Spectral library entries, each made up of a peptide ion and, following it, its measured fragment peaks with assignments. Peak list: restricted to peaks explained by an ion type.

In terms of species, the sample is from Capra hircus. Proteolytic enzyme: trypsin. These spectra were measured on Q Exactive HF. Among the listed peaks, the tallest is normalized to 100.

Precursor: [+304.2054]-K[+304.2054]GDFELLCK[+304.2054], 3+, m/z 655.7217
455.281|100.0 [b3++]
593.337|90.9 [b5++]
554.325|30.8 [y2]
649.878|30.6 [b6++]
451.313|29.9 [y1]
305.208|23.0 [tag ion]
369.258|21.4 [b1++]
667.410|18.4 [y3]
528.812|18.1 [b4++]
909.546|13.3 [b3]
780.493|11.2 [y4]
102.055|8.5 [imm E]
737.505|7.8 [b1]
1056.607|7.2 [y6]
1185.658|7.2 [b5]
397.767|6.9 [b2++]
433.301|5.4 [y1-H2O]
1228.647|5.1 [y8]
1298.742|5.1 [b6]
706.419|4.5 [b7++]
Probability: 99%

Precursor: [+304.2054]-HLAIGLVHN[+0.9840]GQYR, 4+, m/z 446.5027
110.071|100.0 [imm H]
523.263|29.3 [y4]
638.290|28.4 [y5]
221.638|23.3 [b1++]
442.268|23.0 [b1]
313.698|15.1 [b3++]
278.180|14.5 [b2++]
775.349|10.9 [y6]
157.134|10.5 [int(LA-CO)]
388.178|9.0 [y6++]
398.751|8.0 [b5++]
175.119|7.7 [y1]
185.129|7.3 [int(LA)]
414.273|7.3 [a1]
242.150|7.3 [int(AIG)]
321.155|6.1 [y2-NH3]
253.094|5.0 [int(HN[+0.9840])]
621.265|4.6 [y5-NH3]
136.075|4.3 [imm Y]
626.393|3.9 [b3]
171.114|3.9 [int(IG)]
874.407|3.6 [y7]
284.196|3.3 [int(IGL)]
796.493|3.0 [b5]
1044.517|3.0 [y9]
186.088|2.6 [int(GQ)]
555.351|2.5 [b2]
158.092|2.4 [y1-NH3]
301.114|2.4 [int(N[+0.9840]GQ)]
355.233|2.3 [int(LAIG)]
143.118|2.3 [int(IG-CO)]
758.328|2.2 [y6-NH3]
370.240|2.1 [b4++]
506.236|2.1 [y4-NH3]
237.135|1.7 [int(VH)]
101.071|1.6 [imm Q]
522.767|1.5 [y9++]
437.713|1.5 [y7++]
338.184|1.3 [y2]
739.481|1.3 [b4]
527.351|1.3 [a2]
270.182|1.1 [int(GLV)]
Probability: 99%

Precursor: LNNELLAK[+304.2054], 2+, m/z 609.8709
522.350|100.0 [y2]
451.314|84.5 [y1]
228.134|69.6 [b2]
635.437|61.8 [y3]
358.135|32.0 [int(NNE)]
357.176|29.4 [int(NEL)]
748.520|27.8 [y4]
454.194|26.3 [b4-NH3]
211.108|25.0 [b2-NH3]
342.176|24.7 [b3]
325.150|24.3 [b3-NH3]
471.219|22.7 [b4]
339.167|15.5 [int(NEL-H2O)]
200.139|11.2 [a2]
102.055|9.1 [imm E]
443.225|7.5 [a4]
877.563|6.1 [y5]
453.213|4.2 [b4-H2O]
Probability: 99%

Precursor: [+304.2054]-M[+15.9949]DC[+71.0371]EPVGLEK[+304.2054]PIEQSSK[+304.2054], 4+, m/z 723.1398
870.357|100.0 [b4]
567.269|62.4 [b2]
305.207|57.5 [tag ion]
451.313|46.3 [y1]
806.355|43.8 [b4-CH4SO]
1092.610|40.8 [y7]
102.055|36.9 [imm E]
452.243|34.9 [b1]
625.378|34.8 [y3]
503.274|33.7 [b2-CH4SO]
538.343|32.4 [y2]
741.314|23.3 [b3]
732.451|21.5 [int(GLEK[+304.2054])]
882.474|19.7 [y5]
842.362|16.2 [a4]
753.436|13.5 [y4]
912.527|11.5 [y11++]
928.573|10.3 [int(PVGLEK[+304.2054])]
762.960|10.1 [y8++]
827.469|7.3 [y9++]
1123.507|6.4 [b7]
865.443|6.3 [y5-NH3]
101.071|6.3 [imm Q]
1066.491|6.1 [b6]
864.475|6.1 [y5-H2O]
Probability: 90%